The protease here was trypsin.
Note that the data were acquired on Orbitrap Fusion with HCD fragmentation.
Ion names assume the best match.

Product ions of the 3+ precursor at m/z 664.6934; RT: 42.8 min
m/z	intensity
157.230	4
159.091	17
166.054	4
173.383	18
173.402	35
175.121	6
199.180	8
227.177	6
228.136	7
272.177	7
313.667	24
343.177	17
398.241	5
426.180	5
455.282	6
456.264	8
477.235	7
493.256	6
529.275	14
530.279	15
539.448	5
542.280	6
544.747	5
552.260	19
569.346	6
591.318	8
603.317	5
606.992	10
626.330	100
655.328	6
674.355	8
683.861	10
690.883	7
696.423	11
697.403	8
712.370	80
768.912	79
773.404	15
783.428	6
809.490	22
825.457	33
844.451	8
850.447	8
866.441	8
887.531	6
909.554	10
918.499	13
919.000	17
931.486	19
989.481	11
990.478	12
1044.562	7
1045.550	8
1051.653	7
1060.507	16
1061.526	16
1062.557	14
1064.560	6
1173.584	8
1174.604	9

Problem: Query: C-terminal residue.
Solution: R, that is, arginine.

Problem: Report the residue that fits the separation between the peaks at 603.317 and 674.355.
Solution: The peaks are 71.038 apart, matching alanine (A) with residue mass 71.037.

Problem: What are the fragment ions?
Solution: 175.121 -> y1, 603.317 -> y5, 674.355 -> y6, 844.451 -> y8, 931.486 -> y9, 1044.562 -> y10, 591.318 -> y11²⁺, 683.861 -> y14²⁺, 712.370 -> y15²⁺, 768.912 -> y16²⁺, 825.457 -> y17²⁺, 918.499 -> y18²⁺, 343.177 -> b3, 456.264 -> b4, 569.346 -> b5, 228.136 -> int(LGG), 159.091 -> Imm-W, 919.000 -> y18²⁺ isotope

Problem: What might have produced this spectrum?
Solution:
- GVWLLGGGAHLSGLAGELER | 0.99

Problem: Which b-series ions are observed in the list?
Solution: b3, b4 and b5.

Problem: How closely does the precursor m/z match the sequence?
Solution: Taking 664.6936 as the calculated m/z, the error equals -0.2 ppm.